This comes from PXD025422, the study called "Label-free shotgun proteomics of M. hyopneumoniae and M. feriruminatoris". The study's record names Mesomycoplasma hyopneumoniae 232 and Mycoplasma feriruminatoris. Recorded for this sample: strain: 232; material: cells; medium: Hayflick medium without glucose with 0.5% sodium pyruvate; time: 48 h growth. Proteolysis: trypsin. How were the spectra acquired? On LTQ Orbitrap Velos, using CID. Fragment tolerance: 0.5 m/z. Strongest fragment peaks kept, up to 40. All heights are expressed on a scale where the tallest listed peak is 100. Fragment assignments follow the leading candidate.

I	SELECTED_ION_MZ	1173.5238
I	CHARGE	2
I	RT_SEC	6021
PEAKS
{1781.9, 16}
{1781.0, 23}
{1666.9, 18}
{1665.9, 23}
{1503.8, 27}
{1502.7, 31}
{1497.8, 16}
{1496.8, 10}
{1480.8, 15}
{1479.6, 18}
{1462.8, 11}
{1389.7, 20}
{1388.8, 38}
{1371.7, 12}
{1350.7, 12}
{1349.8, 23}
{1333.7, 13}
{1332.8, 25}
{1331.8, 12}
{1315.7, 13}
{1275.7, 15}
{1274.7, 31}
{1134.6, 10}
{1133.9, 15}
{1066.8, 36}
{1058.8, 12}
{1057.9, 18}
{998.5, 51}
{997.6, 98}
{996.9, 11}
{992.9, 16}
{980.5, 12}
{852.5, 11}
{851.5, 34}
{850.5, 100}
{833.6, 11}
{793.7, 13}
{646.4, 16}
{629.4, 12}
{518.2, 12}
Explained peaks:
518.2 y4
646.4 y5 +Q
793.7 y6 +F
850.5 y7 +G
997.6 y8 +F
1274.7 y10 +NY
1388.8 y11 +N
1502.7 y12 +N
1665.9 y13 +Y
833.6 y13^2+
1781.0 y14 +D
1066.8 y17^2+ +FGF
1349.8 b11
1496.8 b12 +F
629.4 y5-NH3
980.5 y8-NH3
1371.7 y11-NH3
1331.8 b11-H2O
851.5 y7 iso1
998.5 y8 iso1
1275.7 y10 iso1
1350.7 b11 iso1
1389.7 y11 iso1
1503.8 y12 iso1
1666.9 y13 iso1
1781.9 y14 iso1
Suggested sequence: TLFGFDYNNNYFGFQNEQK
Reliability: 0.99
Molecular formula: C109H144N26O33 | Share of listed intensity explained: 77% | Protein's organism: Mesomycoplasma hyopneumoniae | Order not fixed by the main ion series: T1-L2, F3-F5, N10-Y11, N16-K19